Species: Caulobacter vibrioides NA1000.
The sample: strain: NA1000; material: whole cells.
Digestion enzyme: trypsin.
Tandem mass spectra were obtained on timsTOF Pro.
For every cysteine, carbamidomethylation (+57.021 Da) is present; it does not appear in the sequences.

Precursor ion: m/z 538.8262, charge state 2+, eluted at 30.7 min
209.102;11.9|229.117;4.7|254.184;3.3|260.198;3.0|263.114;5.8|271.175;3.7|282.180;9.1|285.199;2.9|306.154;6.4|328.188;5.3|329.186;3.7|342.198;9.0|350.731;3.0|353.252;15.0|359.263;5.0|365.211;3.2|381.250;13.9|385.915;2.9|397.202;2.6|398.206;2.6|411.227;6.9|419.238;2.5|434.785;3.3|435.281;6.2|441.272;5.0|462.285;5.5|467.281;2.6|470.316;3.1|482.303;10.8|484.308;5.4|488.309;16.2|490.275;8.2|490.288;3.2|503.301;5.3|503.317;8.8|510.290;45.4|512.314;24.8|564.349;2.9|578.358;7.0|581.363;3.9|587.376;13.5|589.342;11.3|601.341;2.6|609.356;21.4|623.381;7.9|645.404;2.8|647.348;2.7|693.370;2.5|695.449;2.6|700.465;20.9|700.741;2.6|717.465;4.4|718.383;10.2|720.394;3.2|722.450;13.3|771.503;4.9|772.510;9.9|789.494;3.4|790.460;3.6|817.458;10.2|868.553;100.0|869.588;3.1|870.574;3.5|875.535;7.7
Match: LRFATEVIK
How sure: 0.90
Alternatives: n/a
Calculated mass: 1075.6390 Da
Share of listed intensity explained: 10%
Backbone bonds with an ion: 3 of 8
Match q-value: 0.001
Protein: NADH:flavin oxidoreductase, old yellow enzyme family (CCNA_01879, A0A0H3C9B7)
Organism: Caulobacter vibrioides
Measured neutral mass: 1075.638 Da
Marked peaks: 260.198: y2, 359.263: y3, 488.309: y4, 589.342: b5, 718.383: b6, 817.458: b7